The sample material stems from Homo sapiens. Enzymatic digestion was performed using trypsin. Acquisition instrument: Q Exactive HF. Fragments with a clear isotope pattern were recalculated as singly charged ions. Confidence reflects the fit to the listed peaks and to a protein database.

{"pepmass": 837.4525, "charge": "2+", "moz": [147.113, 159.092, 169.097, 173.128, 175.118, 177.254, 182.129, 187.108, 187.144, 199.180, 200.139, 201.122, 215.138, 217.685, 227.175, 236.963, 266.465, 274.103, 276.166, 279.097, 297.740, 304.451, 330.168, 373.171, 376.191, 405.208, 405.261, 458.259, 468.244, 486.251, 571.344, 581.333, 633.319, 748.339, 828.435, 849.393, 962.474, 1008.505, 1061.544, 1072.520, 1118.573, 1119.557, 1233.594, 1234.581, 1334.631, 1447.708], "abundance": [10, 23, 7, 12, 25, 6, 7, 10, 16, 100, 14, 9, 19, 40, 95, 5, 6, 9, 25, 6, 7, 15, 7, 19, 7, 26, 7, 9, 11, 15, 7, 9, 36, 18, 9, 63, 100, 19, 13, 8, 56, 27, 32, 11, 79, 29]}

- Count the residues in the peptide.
  The peptide is 15 residues long.

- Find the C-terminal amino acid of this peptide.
  The residue is arginine (R).

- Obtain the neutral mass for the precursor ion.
  1672.890 Da, from (m/z − 1.00728) × 2.

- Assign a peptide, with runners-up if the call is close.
  LIITDGVITDLDETR
Assignment confidence: confident

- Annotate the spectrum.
  y1 = 175.118 | y2 = 276.166 | y3 = 405.208 | y5 = 633.319 | y6 = 748.339 | y7 = 849.393 | y8 = 962.474 | y9 = 1061.544 | y10 = 1118.573 | y11 = 1233.594 | y12 = 1334.631 | y13 = 1447.708 | b2 = 227.175 | a2 = 199.180 | prec-18^2+ = 828.435 | int IT-28 = 187.144 | int IT = 215.138 | int TDG = 274.103 | int ITD = 330.168 | int TDGV = 373.171

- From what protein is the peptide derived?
  Copine-3 (CPNE3, O75131), residues 424 to 438.

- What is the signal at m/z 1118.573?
  m/z 1118.573 = y10; the last 10 residues (GVITDLDETR), charge 1+.

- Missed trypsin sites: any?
  No.